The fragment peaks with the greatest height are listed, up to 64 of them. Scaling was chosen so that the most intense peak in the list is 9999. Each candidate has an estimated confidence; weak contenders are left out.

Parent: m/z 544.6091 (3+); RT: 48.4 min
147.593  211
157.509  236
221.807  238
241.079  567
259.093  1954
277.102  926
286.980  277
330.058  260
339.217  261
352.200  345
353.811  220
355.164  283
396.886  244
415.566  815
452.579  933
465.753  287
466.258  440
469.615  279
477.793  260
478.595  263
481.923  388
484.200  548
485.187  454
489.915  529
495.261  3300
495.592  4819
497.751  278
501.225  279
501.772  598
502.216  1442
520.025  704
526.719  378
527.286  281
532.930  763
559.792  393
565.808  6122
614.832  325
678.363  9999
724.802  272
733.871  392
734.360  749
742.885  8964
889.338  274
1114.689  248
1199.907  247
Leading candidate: ELRIHPQQQPQEE
ID confidence: high, 90%
Lower-ranked matches: -
Modifications: none
Monoisotopic mass: 1630.8063 Da
Mass error: -0.5 ppm
Backbone bonds with an ion: 4 of 12
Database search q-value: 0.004
Observed mass: 1630.805 Da
Order not fixed by the main ion series: E1-Q8, P10-Q11
What each peak is:
678.363,b11^2+
742.885,b12^2+
565.808,b9^2+
259.093,y2-H2O
502.216,y4
277.102,y2
501.772,b8^2+
484.200,y4-H2O
485.187,y4-NH3
733.871,b12-H2O^2+
355.164,int PQE

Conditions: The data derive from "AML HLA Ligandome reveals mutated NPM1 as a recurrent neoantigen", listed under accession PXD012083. Sample organism: Homo sapiens. Sample preparation did not include digestion with a protease. MS/MS fragmentation: CID.